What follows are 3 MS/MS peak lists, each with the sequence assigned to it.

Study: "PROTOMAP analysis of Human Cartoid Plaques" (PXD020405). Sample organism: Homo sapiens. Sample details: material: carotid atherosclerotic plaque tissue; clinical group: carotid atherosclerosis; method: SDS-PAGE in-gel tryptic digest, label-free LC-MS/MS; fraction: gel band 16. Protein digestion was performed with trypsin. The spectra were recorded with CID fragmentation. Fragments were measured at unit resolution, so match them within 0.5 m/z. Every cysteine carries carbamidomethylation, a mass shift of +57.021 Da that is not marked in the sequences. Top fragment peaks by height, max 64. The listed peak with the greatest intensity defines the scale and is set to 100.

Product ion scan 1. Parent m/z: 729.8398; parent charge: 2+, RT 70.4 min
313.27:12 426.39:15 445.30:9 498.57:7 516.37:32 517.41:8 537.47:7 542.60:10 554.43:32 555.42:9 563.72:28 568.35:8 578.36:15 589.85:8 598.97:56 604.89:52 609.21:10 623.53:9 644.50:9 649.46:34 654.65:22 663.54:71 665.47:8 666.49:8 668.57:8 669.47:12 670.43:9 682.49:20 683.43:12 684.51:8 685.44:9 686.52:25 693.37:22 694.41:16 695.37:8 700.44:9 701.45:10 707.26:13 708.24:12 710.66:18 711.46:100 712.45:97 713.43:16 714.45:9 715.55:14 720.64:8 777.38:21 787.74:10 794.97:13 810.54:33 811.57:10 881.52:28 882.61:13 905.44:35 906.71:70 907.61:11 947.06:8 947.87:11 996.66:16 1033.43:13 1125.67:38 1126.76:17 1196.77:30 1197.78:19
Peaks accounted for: b3 = 313.27 | b4 = 426.39 | y4-H2O = 445.30 | b5-NH3 = 537.47 | b5 = 554.43 | b5 iso1 = 555.42 | y5 = 578.36 | y6 = 649.46 | b6-NH3 = 665.47 | b6 = 682.49 | y7 = 777.38 | b7 = 810.54 | b7 iso1 = 811.57 | b8 = 881.52 | b8 iso1 = 882.61 | y8 = 905.44 | b9 = 996.66 | y9 = 1033.43 | b10 = 1125.67 | b10 iso1 = 1126.76 | b11 = 1196.77 | b11 iso1 = 1197.78
Assignment: IQALQQQADEAED
Estimated confidence: 0.99
Competing matches: none
Molecular formula: C59H95N17O26 | Calculated mass: 1457.6634 Da | Neutral mass: 1457.665 Da

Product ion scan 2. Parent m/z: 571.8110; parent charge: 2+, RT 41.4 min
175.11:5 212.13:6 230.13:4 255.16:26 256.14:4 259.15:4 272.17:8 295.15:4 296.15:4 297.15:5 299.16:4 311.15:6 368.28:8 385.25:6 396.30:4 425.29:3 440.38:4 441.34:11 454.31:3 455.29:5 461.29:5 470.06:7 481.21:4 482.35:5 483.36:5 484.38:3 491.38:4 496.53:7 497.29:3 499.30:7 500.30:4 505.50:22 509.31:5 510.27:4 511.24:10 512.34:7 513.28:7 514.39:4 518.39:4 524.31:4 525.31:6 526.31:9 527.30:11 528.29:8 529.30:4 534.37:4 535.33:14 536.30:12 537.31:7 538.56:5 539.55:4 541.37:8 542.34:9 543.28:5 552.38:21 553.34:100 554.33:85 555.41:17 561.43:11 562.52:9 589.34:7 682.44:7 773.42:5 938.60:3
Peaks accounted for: b4 = 441.34 | y4 = 461.29 | b9^2+ = 505.50 | a5 = 526.31 | y5 = 589.34 | b6 = 682.44 | y7 = 773.42 | b8 = 938.60
Assignment: KIQALQQQAD
Estimated confidence: 0.99
Competing matches: none
Molecular formula: C48H83N15O17 | Calculated mass: 1141.6091 Da | Neutral mass: 1141.607 Da

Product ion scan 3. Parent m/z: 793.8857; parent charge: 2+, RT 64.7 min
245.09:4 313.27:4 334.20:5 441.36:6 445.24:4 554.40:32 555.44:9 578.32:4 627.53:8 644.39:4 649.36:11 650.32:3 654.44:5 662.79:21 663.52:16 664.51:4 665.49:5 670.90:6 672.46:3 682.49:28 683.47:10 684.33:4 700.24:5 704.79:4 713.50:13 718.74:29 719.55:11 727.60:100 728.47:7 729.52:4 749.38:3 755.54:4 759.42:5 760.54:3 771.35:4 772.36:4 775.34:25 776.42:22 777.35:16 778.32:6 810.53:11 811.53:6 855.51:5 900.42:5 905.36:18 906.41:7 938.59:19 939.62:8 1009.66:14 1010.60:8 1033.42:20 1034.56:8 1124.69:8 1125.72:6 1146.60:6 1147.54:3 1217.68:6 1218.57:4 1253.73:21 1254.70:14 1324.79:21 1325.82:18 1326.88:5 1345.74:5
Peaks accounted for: y2-H2O = 245.09 | y3 = 334.20 | b4 = 441.36 | y4-H2O = 445.24 | b5 = 554.40 | b5 iso1 = 555.44 | y5 = 578.32 | b11^2+ = 627.53 | y6 = 649.36 | y6 iso1 = 650.32 | a6 = 654.44 | b6-NH3 = 665.49 | b6 = 682.49 | b6 iso1 = 683.47 | b13^2+ = 727.60 | y7-H2O = 759.42 | y7 = 777.35 | y7 iso1 = 778.32 | b7 = 810.53 | b7 iso1 = 811.53 | y8 = 905.36 | y8 iso1 = 906.41 | b8 = 938.59 | b8 iso1 = 939.62 | b9 = 1009.66 | b9 iso1 = 1010.60 | y9 = 1033.42 | y9 iso1 = 1034.56 | b10 = 1124.69 | b10 iso1 = 1125.72 | y10 = 1146.60 | y10 iso1 = 1147.54 | y11 = 1217.68 | y11 iso1 = 1218.57 | b11 = 1253.73 | b11 iso1 = 1254.70 | b12 = 1324.79 | b12 iso1 = 1325.82 | y12 = 1345.74
Assignment: KIQALQQQADEAED
Estimated confidence: 0.99
Competing matches: none
Molecular formula: C65H107N19O27 | Calculated mass: 1585.7584 Da | Neutral mass: 1585.757 Da